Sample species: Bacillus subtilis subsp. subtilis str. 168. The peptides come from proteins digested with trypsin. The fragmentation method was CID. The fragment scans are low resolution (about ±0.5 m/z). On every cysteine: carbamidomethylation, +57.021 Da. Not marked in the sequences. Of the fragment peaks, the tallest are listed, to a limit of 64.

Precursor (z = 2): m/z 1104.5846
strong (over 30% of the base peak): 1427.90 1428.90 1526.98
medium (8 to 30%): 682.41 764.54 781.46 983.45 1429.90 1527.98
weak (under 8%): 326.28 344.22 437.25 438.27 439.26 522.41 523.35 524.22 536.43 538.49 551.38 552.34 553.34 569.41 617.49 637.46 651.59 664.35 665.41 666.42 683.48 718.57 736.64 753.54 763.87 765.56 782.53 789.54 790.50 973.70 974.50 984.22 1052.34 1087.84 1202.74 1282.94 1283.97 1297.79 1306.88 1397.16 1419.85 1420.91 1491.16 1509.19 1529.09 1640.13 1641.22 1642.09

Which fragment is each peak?
y5	617.49
y7	789.54
y9	973.70
y13	1427.90
y14	1526.98
y14++	763.87
y15	1640.13
y18++	983.45
b5	569.41
b6	682.41
b7	781.46
b13	1419.85
b4-H2O	438.27
b4-NH3	439.26
b5-H2O	551.38
b6-H2O	664.35
b6 isotope	683.48
b7 isotope	782.53
y7 isotope	790.50
y9 isotope	974.50
b13 isotope	1420.91
y13 isotope	1428.90
y14 isotope	1527.98
y15 isotope	1641.22

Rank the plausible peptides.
{"ENPDLIVPEVEAIATDELLK": "99%"}

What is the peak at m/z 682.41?
The peak at m/z 682.41 belongs to b6, i.e. the first 6 residues (ENPDLI), charge 1+.

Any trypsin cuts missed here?
No missed sites.

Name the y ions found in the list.
y5, y7, y9, y13, y14, y15 and y18.

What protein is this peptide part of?
Formate-dependent phosphoribosylglycinamide formyltransferase (purT, P39771), residues 66 to 85.